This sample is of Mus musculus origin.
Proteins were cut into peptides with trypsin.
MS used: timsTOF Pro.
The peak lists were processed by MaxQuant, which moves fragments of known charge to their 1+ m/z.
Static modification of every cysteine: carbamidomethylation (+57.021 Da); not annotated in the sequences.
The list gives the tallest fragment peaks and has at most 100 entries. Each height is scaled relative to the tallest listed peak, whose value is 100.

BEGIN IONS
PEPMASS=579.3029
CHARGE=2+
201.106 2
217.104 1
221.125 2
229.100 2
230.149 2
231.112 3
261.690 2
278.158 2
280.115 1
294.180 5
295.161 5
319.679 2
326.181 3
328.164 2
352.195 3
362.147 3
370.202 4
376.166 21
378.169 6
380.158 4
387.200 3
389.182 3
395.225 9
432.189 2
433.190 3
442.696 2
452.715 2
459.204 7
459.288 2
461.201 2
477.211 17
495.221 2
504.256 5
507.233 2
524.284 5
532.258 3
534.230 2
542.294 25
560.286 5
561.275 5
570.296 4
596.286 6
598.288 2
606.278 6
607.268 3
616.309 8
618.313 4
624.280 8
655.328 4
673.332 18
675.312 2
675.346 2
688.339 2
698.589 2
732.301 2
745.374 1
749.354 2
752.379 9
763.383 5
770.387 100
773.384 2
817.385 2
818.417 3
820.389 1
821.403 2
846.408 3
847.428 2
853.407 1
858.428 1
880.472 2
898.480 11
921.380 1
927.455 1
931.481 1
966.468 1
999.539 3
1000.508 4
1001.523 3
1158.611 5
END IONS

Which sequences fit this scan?
- GTTKPMFTFK 99%

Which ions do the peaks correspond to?
294.180 y2
395.225 y3
542.294 y4
673.332 y5
770.387 y6
898.480 y7
616.309 b6
763.383 b7
524.284 y4-H2O
655.328 y5-H2O
328.164 y5-H2O++
752.379 y6-H2O
880.472 y7-H2O
370.202 b4-H2O
846.408 b8-H2O
570.296 p-H2O++
201.106 internal PM-CO
229.100 internal PM
230.149 internal TK
376.166 internal PMF
477.211 internal PMFT
624.280 internal PMFTF

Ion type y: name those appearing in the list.
y2, y3, y4, y5, y6 and y7.

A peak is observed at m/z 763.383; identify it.
The ion at m/z 763.383 is b7, corresponding to the first 7 residues (GTTKPMF), charge 1+.

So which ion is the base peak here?
The peak at m/z 770.387 is the ion y6, which here means the last 6 residues (PMFTFK), charge 1+.